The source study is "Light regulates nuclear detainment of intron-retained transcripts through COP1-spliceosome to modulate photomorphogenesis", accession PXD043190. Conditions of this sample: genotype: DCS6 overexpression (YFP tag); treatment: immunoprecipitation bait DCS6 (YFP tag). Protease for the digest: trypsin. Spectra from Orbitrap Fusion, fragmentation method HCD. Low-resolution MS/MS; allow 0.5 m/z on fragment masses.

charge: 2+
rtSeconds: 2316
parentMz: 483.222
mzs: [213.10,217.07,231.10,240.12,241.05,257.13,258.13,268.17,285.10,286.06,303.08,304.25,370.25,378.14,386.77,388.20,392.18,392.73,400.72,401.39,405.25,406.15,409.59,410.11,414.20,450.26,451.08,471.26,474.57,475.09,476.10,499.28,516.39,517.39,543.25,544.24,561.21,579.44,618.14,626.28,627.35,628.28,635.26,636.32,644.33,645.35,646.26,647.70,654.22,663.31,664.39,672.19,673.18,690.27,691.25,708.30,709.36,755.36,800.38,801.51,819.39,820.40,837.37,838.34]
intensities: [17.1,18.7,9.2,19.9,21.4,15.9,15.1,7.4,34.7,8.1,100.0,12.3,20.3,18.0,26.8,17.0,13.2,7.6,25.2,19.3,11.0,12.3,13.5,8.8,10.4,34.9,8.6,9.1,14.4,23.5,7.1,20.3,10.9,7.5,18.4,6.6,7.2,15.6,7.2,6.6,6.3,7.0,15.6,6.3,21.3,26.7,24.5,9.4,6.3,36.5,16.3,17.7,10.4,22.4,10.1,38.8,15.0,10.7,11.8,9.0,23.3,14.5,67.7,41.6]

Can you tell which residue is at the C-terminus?
Phenylalanine, symbol F.

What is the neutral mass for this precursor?
The calculation (m/z − 1.00728) × 2 returns 964.429 Da.

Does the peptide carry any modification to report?
No, none.

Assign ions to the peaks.
b2-H2O 240.12, b2-NH3 241.05, b2 258.13, y2-H2O 285.10, y2 303.08, b3-NH3 370.25, y3 450.26, y3 M+1 451.08, y4-H2O 561.21, b5-H2O 645.35, b5 663.31, b5 M+1 664.39, y5-H2O 690.27, y5-H2O M+1 691.25, y5 708.30, y5 M+1 709.36, b6 800.38, y6 837.37, y6 M+1 838.34

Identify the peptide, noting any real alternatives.
1. KEEEFHF [confident, 99%]